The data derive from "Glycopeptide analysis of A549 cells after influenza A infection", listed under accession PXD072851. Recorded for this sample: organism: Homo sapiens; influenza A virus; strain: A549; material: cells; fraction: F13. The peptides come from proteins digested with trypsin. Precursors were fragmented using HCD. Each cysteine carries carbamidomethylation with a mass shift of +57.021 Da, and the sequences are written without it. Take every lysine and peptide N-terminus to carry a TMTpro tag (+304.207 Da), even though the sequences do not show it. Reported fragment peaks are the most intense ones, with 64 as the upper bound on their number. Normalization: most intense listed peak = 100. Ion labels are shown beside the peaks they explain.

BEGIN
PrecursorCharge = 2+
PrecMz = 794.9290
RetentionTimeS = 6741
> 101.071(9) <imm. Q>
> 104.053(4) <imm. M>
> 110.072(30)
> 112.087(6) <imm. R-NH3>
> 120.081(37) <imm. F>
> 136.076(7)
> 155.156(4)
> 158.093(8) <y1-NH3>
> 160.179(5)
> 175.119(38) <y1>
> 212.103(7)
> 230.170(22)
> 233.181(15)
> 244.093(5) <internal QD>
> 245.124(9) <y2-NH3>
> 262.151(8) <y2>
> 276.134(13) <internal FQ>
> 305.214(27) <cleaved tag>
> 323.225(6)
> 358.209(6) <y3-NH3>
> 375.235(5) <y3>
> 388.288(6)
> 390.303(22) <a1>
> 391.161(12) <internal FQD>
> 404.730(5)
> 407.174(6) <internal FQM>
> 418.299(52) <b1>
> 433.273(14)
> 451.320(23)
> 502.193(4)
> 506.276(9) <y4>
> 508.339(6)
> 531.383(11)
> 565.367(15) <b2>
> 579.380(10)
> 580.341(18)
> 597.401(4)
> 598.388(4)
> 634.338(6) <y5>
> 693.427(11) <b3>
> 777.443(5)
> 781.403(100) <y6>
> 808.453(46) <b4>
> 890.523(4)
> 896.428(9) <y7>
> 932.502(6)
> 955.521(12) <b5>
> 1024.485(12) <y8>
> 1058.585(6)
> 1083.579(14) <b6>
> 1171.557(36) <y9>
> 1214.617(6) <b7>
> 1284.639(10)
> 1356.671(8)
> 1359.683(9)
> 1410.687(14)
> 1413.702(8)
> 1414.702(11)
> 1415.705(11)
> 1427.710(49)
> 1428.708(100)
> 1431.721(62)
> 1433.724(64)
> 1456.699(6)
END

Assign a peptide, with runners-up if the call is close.
- LFQDFQMLSR: 99%